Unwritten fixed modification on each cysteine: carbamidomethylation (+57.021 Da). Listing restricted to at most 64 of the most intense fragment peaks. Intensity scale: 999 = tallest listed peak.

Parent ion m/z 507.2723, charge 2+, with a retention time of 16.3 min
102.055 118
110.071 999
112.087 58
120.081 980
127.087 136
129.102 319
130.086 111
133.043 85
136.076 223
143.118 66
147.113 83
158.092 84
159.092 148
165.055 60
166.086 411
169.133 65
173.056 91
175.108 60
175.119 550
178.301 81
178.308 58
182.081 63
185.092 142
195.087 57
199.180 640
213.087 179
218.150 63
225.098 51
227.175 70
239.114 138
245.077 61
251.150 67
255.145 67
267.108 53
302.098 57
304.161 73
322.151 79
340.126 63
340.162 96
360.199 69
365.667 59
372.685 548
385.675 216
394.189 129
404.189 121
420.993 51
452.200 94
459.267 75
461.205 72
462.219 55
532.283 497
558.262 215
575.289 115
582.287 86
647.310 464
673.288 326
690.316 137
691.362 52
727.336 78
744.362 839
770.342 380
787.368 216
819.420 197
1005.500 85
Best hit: LIPDK(carb)NDR
Estimated confidence: very likely, 90%
Other candidates: none
Monoisotopic mass: 1012.5302 Da
Mass error: -0.1 ppm
Share of listed intensity explained: 27%
Cleavages seen: 5 of 7
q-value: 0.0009
Annotated peaks: 175.119 (y1), 404.189 (y3), 575.289 (y4), 690.316 (y5), 787.368 (y6), 394.189 (y6 2+), 227.175 (b2), 158.092 (y1-NH3), 558.262 (y4-NH3), 673.288 (y5-NH3), 770.342 (y6-NH3), 385.675 (y6-NH3 2+), 199.180 (a2), 112.087 (imm(R-NH3))

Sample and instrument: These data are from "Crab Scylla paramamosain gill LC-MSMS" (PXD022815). The sample was obtained from Scylla paramamosain. The sample was digested using trypsin. MS/MS on Orbitrap Fusion Lumos, fragmentation by HCD.